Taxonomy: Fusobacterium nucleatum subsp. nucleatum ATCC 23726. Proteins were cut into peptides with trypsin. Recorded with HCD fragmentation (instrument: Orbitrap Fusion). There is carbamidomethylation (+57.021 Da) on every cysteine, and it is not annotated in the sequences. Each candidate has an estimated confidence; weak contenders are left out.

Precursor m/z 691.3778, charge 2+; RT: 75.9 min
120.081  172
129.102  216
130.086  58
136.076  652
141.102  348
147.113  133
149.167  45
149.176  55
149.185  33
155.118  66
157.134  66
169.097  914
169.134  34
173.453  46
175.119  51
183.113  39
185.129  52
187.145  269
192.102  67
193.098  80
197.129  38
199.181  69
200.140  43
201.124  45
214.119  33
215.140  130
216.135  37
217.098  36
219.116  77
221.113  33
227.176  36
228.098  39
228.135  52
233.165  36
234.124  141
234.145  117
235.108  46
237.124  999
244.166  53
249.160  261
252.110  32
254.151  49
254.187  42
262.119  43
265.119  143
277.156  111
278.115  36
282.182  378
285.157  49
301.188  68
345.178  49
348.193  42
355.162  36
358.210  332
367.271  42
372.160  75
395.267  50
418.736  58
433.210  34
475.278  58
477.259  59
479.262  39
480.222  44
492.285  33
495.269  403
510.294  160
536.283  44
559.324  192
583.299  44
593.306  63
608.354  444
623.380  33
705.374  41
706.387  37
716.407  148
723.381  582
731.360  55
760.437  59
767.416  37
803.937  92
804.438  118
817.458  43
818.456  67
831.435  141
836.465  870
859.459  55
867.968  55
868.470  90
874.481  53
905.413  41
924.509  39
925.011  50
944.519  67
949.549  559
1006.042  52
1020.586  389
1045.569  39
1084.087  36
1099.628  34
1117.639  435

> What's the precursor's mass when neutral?
1380.741 Da [(m/z − 1.00728) × 2].

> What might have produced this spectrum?
* TYPAILDIHGGPK [high, 99%]

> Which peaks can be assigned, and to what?
y1 (147.113), y2 (244.166), y3 (301.188), y4 (358.210), y5 (495.269), y6 (608.354), y7 (723.381), y8 (836.465), y8²⁺ (418.736), y9 (949.549), y9²⁺ (475.278), y10 (1020.586), y11 (1117.639), y11²⁺ (559.324), b2 (265.119), b4 (433.210), y1-H2O (129.102), y1-NH3 (130.086), y7-H2O (705.374), y8-H2O (818.456), y11-H2O (1099.628), a2 (237.124), int. PA-CO (141.102), int. AI-CO (157.134), int. PA (169.097), int. AI (185.129), int. IL-CO (199.181), int. IL (227.176), int. HGG (252.110), int. PAI (282.182), int. PAIL (395.267), int. LDIH (479.262), int. PAILD (510.294), int. PAILDI (623.380), immonium Y (136.076)

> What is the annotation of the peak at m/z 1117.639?
The ion at m/z 1117.639 is y11, corresponding to the last 11 residues (PAILDIHGGPK), charge 1+.